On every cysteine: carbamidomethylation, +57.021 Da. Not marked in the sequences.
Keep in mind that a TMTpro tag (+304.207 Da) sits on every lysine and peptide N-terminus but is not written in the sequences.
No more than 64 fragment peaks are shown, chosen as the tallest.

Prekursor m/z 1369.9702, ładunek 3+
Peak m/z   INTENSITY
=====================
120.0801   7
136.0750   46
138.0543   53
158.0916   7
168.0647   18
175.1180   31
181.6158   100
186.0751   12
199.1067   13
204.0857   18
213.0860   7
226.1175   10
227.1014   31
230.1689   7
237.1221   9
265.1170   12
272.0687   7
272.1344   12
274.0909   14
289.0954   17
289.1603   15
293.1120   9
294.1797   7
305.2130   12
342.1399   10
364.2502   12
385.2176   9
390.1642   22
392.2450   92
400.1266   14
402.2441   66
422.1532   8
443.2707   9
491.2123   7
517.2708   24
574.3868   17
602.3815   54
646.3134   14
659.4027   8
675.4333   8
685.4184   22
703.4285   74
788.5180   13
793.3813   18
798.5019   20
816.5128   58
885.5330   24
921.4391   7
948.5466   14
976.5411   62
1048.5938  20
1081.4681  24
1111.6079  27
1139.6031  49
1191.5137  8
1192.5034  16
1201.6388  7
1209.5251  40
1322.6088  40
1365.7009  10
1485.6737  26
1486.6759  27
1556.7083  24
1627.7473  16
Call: SPLTICYPEYTGSNTYEEAAAYIQCQFEDLNR
Confidence in the match: 99%
Modified residues: only the fixed ones
Calculated mass: 4106.8839 Da
Source protein: Guanine nucleotide-binding protein G(i) subunit alpha-3 (GNAI3, P08754)
Organism: Homo sapiens
Precursor neutral mass: 4106.889 Da
Marked peaks: 175.1180 [y(1)], 289.1603 [y(2)], 402.2441 [y(3)], 517.2708 [y(4)], 646.3134 [y(5)], 793.3813 [y(6)], 921.4391 [y(7)], 1081.4681 [y(8)], 1209.5251 [y(9)], 1322.6088 [y(10)], 1485.6737 [y(11)], 1556.7083 [y(12)], 1627.7473 [y(13)], 392.2450 [b(1)], 602.3815 [b(3)], 703.4285 [b(4)], 816.5128 [b(5)], 976.5411 [b(6)], 1139.6031 [b(7)], 1365.7009 [b(9)], 158.0916 [y(1)-NH3], 272.1344 [y(2)-NH3], 385.2176 [y(3)-NH3], 1191.5137 [y(9)-H2O], 1192.5034 [y(9)-NH3], 685.4184 [b(4)-H2O], 798.5019 [b(5)-H2O], 364.2502 [a(1)], 574.3868 [a(3)], 675.4333 [a(4)], 788.5180 [a(5)], 948.5466 [a(6)], 1111.6079 [a(7)], 199.1067 [int(PE-CO)], 227.1014 [int(PE)], 237.1221 [int(YT-CO)], 265.1170 [int(YT)], 289.0954 [int(QC)], 293.1120 [int(EY)], 390.1642 [int(YPE)], 422.1532 [int(YEE)], 491.2123 [int(PEYT)], 120.0801 [Imm-F], 136.0750 [Imm-Y], 305.2130 [cleaved tag], 1486.6759 [y(11) isotope]

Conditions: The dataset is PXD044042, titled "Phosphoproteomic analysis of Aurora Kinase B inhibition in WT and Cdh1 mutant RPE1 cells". Origin (species): Homo sapiens. Sample conditions: strain: RPE1; material: cells; tmt mix: wild type and Cdh1 mutant, barasertib and untreated. enzyme=trypsin. Fragmentation by HCD; spectra measured on Orbitrap Eclipse.